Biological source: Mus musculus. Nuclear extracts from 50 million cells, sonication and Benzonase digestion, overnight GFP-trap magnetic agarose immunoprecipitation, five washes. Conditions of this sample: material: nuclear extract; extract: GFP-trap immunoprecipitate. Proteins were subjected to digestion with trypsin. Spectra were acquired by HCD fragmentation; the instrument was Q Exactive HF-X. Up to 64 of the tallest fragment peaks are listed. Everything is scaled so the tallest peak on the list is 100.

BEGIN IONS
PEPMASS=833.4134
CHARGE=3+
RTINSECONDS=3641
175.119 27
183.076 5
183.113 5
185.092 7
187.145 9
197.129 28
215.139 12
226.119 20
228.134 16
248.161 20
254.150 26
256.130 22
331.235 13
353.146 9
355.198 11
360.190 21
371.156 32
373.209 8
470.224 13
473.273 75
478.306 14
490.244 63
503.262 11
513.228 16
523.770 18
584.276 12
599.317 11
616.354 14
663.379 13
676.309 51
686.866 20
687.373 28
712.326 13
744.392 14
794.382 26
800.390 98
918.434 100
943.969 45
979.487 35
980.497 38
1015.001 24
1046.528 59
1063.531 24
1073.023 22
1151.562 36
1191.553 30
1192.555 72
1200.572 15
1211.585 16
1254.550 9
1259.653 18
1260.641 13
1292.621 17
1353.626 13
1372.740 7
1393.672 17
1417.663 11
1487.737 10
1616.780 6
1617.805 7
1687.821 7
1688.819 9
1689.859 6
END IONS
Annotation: 175.119 y1 +R | 490.244 y4 +PSM | 676.309 y6 +GE | 918.434 y8 +LE | 1046.528 y9 +K | 523.770 y9++ | 1259.653 y11 +NV | 1372.740 y12 +L | 686.866 y12++ | 1487.737 y13 +D | 1616.780 y14 +E | 1687.821 y15 +A | 943.969 y17++ +AQ | 979.487 y18++ +A | 1015.001 y19++ +A | 1151.562 y22++ +GTD | 197.129 b2 +VP | 254.150 b3 +G | 355.198 b4 +T | 470.224 b5 +D | 1353.626 b14 | 800.390 y14-NH3++ | 1191.553 y23-NH3++ | 185.092 int(PS) | 228.134 int(LN) | 256.130 int(PGT) | 371.156 int(PGTD) | 513.228 int(PGTDAA) | 687.373 y12++ isotope | 1688.819 y15 isotope
Candidate peptides:
1) VPGTDAAAQAEDLNVKLEGEPSMR - near certain, 99%
Formula: C104H172N30O39S
Share of listed intensity explained: 60%
Bonds covered: 17 of 23
Protein: Mitotic deacetylase associated SANT domain protein (Mideas, E9Q2I4)
Protein positions: 567-590